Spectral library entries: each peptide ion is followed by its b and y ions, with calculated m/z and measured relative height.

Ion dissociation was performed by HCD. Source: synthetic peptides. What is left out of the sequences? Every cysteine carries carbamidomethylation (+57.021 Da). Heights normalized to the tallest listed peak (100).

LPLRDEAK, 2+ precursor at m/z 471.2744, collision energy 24
147.113 24 y1
211.144 5 b2
218.150 67 y2
324.228 1 b3
347.193 14 y3
362.703 2 b6^2
366.206 2 y6^2
398.222 4 b7^2
414.732 100 y7^2
462.219 2 y4
480.329 2 b4
595.356 24 b5
618.321 3 y5
724.399 68 b6
731.405 11 y6
795.436 35 b7
828.457 20 y7

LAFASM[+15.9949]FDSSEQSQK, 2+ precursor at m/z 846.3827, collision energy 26
147.113 24 y1
185.128 46 b2
275.171 9 y2
332.197 100 b3
362.203 18 y3
403.234 31 b4
490.262 15 y4
490.266 15 b5
601.753 8 y10^2
637.301 9 b6
645.269 23 y11^2
680.788 24 y12^2
754.322 75 y13^2
784.370 9 b7
789.841 7 y14^2
908.396 66 y8
1055.464 89 y9
1202.499 45 y10
1202.503 45 b11
1289.531 88 y11
1360.568 45 y12
1507.637 10 y13

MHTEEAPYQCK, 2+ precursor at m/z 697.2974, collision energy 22
147.113 5 y1
269.107 90 b2
307.143 12 y2
370.154 18 b3
435.202 2 y3
499.197 9 b4
598.265 2 y4
628.240 16 b5
631.777 46 y10^2
695.318 35 y5
699.277 29 b6
766.355 19 y6
796.329 2 b7
895.398 15 y7
959.393 5 b8
1024.440 22 y8
1087.451 9 b9
1125.488 100 y9
1247.482 7 b10
1262.547 2 y10

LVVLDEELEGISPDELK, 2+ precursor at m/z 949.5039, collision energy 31
147.113 22 y1
213.160 100 b2
260.197 12 y2
312.228 44 b3
389.239 8 y3
425.312 6 b4
504.266 4 y4
601.319 70 y5
669.382 5 b6
688.351 63 y6
798.424 10 b7
801.435 8 y7
858.457 65 y8
987.499 32 y9
1100.583 28 y10
1229.626 14 y11
1358.669 11 y12
1473.696 25 y13
1586.780 14 y14

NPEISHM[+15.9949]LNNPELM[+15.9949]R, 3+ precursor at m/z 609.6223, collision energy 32
175.119 10 y1
212.103 18 b2
282.644 4 y4^2
322.154 10 y2
331.171 63 y5^2
339.664 6 b6^2
341.146 14 b3
388.192 2 y6^2
413.182 12 b7^2
435.238 23 y3
454.230 4 b4
469.724 11 b8^2
526.745 13 b9^2
541.262 2 b5
564.281 21 y4
575.273 6 y9^2
583.767 3 b10^2
643.803 7 y10^2
661.334 100 y5
678.321 3 b6
687.319 9 y11^2
743.861 9 y12^2
775.377 18 y6
808.382 10 y13^2
856.908 2 y14^2
889.420 13 y7
1002.504 7 y8
1052.483 6 b9
1149.539 5 y9
1166.526 4 b10

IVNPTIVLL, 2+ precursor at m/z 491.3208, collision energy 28
132.102 88 y1
213.160 35 b2
245.186 100 y2
327.203 21 b3
525.303 23 b5
638.387 63 b6
737.456 52 b7

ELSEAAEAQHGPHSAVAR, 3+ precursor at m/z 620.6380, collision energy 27
175.119 3 y1
243.134 17 b2
246.156 1 y2
320.680 1 y6^2
330.166 3 b3
397.717 4 y8^2
416.262 2 y4
459.209 2 b4
466.246 10 y9^2
503.294 4 y5
530.276 5 y10^2
565.794 23 y11^2
630.316 34 y12^2
665.834 66 y13^2
701.353 68 y14^2
737.405 3 y7
765.874 24 y15^2
794.427 9 y8
809.390 100 y16^2
865.932 2 y17^2
931.486 4 y9